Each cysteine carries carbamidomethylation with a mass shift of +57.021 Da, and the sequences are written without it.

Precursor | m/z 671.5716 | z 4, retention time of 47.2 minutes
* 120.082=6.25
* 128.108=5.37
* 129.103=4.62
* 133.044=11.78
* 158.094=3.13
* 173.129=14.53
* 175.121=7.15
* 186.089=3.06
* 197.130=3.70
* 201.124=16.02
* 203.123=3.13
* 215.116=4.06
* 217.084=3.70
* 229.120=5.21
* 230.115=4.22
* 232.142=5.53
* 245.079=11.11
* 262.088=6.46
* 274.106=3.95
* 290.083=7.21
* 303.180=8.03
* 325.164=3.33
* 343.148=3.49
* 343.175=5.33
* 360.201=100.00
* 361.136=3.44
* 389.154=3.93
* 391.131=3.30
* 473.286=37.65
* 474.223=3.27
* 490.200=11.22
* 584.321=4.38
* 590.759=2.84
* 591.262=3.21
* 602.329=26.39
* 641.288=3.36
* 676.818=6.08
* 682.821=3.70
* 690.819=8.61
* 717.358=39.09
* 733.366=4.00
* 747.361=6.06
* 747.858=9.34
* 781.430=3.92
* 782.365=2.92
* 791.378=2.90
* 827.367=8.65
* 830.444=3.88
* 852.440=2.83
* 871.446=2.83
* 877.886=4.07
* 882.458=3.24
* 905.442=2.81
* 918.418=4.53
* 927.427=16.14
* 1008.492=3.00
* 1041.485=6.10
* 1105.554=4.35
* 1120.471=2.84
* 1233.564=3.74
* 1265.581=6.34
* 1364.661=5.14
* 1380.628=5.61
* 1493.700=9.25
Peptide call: VTCEVCPHHLFLSTGDIDEIGAGR (99%)
Mods: only the fixed ones | Monoisotopic mass: 2682.2530 Da | Precursor mass error: +1.6 ppm | Cleavages seen: 14 of 23 | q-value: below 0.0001 | From protein: Beta-galactosidase (LOC113504558, A0A7E5WQU6) | Species: Trichoplusia ni | Precursor neutral mass: 2682.257 Da
Ions assigned:
360.201,y4
717.358,y7
473.286,y5
602.329,y6
927.427,b16²⁺
201.124,b2
173.129,a2
133.044,immonium C(cam)
490.200,b4
245.079,int DE
747.858,b12²⁺ iso1
1493.700,b12
690.819,b11²⁺
303.180,y3
290.083,int CE
175.121,y1
262.088,int TC
120.082,immonium F
1041.485,b18²⁺
747.361,b12²⁺
1380.628,b11
232.142,y2
343.175,y4-NH3
229.120,int EV
918.418,b16-H2O²⁺
584.321,y6-H2O
215.116,y2-NH3
274.106,int TGD
389.154,int CEV
830.444,y8
1233.564,b10
217.084,int DE-CO
343.148,b3-H2O
361.136,int STGD
391.131,int TCE
158.094,y1-NH3
186.089,int GAG
1120.471,b9

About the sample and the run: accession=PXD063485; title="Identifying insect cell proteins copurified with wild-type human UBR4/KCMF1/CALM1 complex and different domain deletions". The sample is from Trichoplusia ni. The sample: strain: High Five cells; material: purified recombinant human UBR4/KCMF1/CALM1 complex with copurified insect proteins; extract: HisTrap affinity and size-exclusion purification. Enzyme: trypsin. The mass spectrometer used was Orbitrap Exploris 480, with HCD as the fragmentation method.